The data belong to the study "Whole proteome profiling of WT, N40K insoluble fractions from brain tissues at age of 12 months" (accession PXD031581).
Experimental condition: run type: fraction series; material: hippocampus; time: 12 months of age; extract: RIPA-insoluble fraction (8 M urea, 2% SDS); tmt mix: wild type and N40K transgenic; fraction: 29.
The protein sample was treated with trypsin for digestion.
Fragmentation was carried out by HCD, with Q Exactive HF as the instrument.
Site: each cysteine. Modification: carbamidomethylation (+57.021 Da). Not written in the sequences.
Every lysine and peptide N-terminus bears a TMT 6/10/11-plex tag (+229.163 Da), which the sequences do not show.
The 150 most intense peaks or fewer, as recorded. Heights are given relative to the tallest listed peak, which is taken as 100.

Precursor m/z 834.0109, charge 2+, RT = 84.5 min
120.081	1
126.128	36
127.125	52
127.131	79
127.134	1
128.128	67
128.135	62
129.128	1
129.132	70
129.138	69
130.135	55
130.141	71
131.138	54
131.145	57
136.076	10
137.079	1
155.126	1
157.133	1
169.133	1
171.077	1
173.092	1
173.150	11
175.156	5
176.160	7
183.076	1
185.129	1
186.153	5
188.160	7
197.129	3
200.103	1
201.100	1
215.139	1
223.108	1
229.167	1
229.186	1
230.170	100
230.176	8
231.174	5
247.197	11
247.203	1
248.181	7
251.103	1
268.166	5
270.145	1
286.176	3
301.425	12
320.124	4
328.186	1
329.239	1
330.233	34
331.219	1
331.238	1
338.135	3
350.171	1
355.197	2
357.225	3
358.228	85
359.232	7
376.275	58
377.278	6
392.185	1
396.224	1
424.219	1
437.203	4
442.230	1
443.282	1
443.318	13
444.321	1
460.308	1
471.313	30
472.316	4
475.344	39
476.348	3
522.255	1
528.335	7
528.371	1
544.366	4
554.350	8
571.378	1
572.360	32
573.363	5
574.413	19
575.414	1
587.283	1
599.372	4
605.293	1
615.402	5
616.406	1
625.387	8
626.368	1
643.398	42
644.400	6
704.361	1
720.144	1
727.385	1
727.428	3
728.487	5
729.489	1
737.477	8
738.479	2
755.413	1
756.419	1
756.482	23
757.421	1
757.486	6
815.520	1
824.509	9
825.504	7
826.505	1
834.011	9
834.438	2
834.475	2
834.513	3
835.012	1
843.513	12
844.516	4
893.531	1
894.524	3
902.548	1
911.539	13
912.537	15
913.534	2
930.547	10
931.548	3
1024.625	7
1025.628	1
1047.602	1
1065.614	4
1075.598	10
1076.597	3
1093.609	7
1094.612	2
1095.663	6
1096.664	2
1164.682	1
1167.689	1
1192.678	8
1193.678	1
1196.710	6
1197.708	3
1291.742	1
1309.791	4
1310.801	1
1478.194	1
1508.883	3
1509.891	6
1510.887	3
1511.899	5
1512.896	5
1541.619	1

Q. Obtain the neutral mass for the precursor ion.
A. 1666.007 Da = 2 × (m/z − 1.00728).

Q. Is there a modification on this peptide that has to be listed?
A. No reportable modification.

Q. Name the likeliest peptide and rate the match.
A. QITALSSYVVK
How sure: confident, 99%

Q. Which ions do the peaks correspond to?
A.
- y1, 376.275
- y2, 475.344
- y3, 574.413
- y4, 737.477
- y5, 824.509
- y6, 911.539
- y7, 1024.625
- y8, 1095.663
- y9, 1196.710
- y10, 1309.791
- b1, 358.228
- b2, 471.313
- b3, 572.360
- b4, 643.398
- b5, 756.482
- b6, 843.513
- b7, 930.547
- b8, 1093.609
- b9, 1192.678
- b10, 1291.742
- y6-H2O, 893.531
- b3-H2O, 554.350
- b4-H2O, 625.387
- b4-NH3, 626.368
- b7-H2O, 912.537
- b8-H2O, 1075.598
- a1, 330.233
- a2, 443.318
- a3, 544.366
- a4, 615.402
- a5, 728.487
- a6, 815.520
- a7, 902.548
- a8, 1065.614
- a9, 1164.682
- precursor^2, 834.011
- int(AL-CO), 157.133
- int(TA), 173.092
- int(AL), 185.129
- int(IT-H2O), 197.129
- int(IT), 215.139
- int(SY-CO), 223.108
- int(SY), 251.103
- int(ITA-H2O), 268.166
- int(ITA), 286.176
- int(SSY-H2O), 320.124
- int(SSY), 338.135
- int(SYV), 350.171
- int(SSYV), 437.203
- imm Y, 136.076
- cleaved tag, 230.170
- reporter ion, 126.128
- reporter ion, 127.125
- reporter ion, 127.131
- reporter ion, 127.134
- reporter ion, 128.128
- reporter ion, 128.135
- reporter ion, 129.128
- reporter ion, 129.132
- reporter ion, 129.138
- reporter ion, 130.135
- reporter ion, 130.141
- reporter ion, 131.138
- reporter ion, 131.145
- imm Y 13C, 137.079
- cleaved tag 13C, 231.174
- a1 13C, 331.238
- b1 13C, 359.232
- y1 13C, 377.278
- a2 13C, 444.321
- b2 13C, 472.316
- y2 13C, 476.348
- b3 13C, 573.363
- y3 13C, 575.414
- a4 13C, 616.406
- b4 13C, 644.400
- a5 13C, 729.489
- y4 13C, 738.479
- b5 13C, 757.486
- precursor^2 13C, 834.513
- precursor^2 13C2, 835.012
- b6 13C, 844.516
- b7-H2O 13C, 913.534
- b7 13C, 931.548
- y7 13C, 1025.628
- b8-H2O 13C, 1076.597
- b8 13C, 1094.612
- y8 13C, 1096.664
- b9 13C, 1193.678
- y9 13C, 1197.708
- y10 13C, 1310.801

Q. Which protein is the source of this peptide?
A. E3 ubiquitin-protein ligase HERC2 (Herc2, Q4U2R1), residues 3039 to 3049 (not unique: other genes encoding it, 1).

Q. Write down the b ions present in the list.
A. b1, b2, b3, b4, b5, b6, b7, b8, b9 and b10.